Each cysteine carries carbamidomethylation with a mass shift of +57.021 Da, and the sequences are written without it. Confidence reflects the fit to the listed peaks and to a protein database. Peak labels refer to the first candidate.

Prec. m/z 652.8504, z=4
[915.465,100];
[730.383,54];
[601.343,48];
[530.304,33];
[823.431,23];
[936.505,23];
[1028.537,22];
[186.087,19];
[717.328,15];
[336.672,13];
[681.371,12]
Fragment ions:
internal AN 186.087
y5 530.304
y6 601.343
y7 730.383
b8 823.431
y9 915.465
b9 936.505
y10 1028.537
Candidates, best first:
* ALANPNEILLVVDSMIGQEAANVAR (confidence 0.90)
Calculated mass: 2607.3690 Da | Matched intensity: 89% | Backbone bonds with an ion: 7 of 24 | Protein: Signal recognition particle protein (ffh, Q54431) | Observed mass: 2607.372 Da | Order taken from the database: A1-I8, L10-M15, G17-Q18, A21-R25

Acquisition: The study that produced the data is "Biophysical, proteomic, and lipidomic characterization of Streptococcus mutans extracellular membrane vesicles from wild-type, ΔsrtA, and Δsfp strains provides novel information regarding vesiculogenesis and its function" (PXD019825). Derived from Streptococcus mutans serotype C. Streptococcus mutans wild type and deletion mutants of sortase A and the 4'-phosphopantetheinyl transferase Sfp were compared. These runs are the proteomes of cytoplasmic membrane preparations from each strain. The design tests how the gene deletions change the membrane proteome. Experimental condition: material: cytoplasmic membrane; medium: Terleckyj defined medium; genotype: srtA deletion. Enzyme used for proteolysis: trypsin. Data acquired on Q Exactive HF.